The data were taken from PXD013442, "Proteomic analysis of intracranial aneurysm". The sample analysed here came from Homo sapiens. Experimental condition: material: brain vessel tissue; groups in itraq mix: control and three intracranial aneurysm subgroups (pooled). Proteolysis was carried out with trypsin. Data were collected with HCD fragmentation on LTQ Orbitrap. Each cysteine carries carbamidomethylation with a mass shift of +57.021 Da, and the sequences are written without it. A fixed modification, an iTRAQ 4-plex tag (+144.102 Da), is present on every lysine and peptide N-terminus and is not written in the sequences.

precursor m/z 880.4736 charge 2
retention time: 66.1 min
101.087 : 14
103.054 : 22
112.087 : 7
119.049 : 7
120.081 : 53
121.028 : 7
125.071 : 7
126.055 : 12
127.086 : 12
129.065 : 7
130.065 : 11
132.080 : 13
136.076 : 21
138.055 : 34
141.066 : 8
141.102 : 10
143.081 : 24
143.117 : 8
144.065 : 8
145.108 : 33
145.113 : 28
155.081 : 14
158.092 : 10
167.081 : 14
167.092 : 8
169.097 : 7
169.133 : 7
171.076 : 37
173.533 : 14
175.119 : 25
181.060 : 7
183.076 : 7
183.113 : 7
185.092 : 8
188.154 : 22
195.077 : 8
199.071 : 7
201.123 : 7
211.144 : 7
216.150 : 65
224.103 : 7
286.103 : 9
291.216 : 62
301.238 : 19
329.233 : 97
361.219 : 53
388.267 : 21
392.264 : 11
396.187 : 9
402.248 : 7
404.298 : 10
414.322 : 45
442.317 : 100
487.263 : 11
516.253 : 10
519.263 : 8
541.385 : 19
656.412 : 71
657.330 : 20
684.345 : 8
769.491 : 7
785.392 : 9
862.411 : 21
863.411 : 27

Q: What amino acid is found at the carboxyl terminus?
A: Arginine (R)

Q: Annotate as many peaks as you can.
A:
112.087: imm. R-NH3
127.086: PG-CO internal
155.081: PG internal
158.092: y1-NH3
175.119: y1
188.154: a1
216.150: b1
301.238: a2
329.233: b2
361.219: y3
414.322: a3
442.317: b3
541.385: b4
656.412: b5
769.491: b6
862.411: y8

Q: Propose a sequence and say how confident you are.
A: AILVDLEPGTMDSVR, probability 99%